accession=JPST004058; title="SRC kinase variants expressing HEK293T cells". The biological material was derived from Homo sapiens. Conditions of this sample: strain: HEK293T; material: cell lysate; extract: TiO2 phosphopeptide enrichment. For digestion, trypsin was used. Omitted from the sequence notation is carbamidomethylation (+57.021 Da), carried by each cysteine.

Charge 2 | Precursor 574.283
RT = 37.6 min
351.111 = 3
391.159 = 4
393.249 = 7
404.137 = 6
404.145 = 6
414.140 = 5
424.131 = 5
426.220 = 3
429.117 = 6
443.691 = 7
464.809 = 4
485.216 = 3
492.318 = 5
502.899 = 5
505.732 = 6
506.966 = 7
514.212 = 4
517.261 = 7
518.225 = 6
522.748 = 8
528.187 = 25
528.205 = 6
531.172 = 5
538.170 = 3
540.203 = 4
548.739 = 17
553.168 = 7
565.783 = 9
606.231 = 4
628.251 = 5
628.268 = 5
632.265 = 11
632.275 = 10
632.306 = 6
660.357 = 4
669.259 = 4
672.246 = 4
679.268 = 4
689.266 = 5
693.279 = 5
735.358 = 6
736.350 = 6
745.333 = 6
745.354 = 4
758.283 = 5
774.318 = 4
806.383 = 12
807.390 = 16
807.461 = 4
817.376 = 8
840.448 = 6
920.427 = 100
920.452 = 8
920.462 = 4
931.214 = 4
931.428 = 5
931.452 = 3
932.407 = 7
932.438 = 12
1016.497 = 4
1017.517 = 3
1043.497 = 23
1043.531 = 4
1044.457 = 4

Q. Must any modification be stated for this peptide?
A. Modified: yes (phosphorylation on Y5).

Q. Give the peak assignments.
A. 393.249: y3; 414.140: internal AY[+79.9663]V; 429.117: internal NAY[+79.9663]; 492.318: y4; 517.261: y8 2+; 528.187: internal NAY[+79.9663]V; 735.358: y5; 806.383: y6; 920.427: y7; 1016.497: y8-NH3

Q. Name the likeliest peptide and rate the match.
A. NINAY[+79.9663]VVFK (99%)

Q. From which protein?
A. RNA-binding protein 34 (RBM34, P42696), residues 243 to 251.

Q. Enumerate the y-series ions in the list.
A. y3, y4, y5, y6, y7 and y8.